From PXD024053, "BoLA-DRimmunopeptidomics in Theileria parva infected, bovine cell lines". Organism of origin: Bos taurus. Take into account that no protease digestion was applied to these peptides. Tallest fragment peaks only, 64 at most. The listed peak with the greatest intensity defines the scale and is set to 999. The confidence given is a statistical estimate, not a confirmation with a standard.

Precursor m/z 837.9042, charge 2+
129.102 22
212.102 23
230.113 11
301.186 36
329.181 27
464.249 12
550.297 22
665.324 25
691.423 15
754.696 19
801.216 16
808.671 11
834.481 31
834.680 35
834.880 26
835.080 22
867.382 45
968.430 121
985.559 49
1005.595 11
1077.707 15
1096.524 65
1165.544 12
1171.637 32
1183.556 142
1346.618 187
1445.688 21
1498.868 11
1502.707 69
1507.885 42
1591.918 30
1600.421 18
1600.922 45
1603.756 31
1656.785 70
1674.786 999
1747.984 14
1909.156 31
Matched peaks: y4 = 550.297; y5 = 665.324; y7 = 867.382; y8 = 968.430; y9 = 1096.524; y10 = 1183.556; y11 = 1346.618; y12 = 1445.688; y13 = 1502.707; y14 = 1603.756; b3 = 230.113; b4 = 329.181; y10-H2O = 1165.544; b3-H2O = 212.102; a4 = 301.186; precursor = 1674.786
Proposed peptide: ATGVYSKTSDDEVFR
Certainty: confident, 99%
Other possibilities: none
PTMs: none
Molecular formula: C72H111N19O27
Calculated mass: 1673.7897 Da
Mass error: +2.5 ppm
Cleavages seen: 10 of 14
Source protein: Carboxypeptidase D (CPD, E1BLR9)
Protein positions: 274-288
Organism: Bos taurus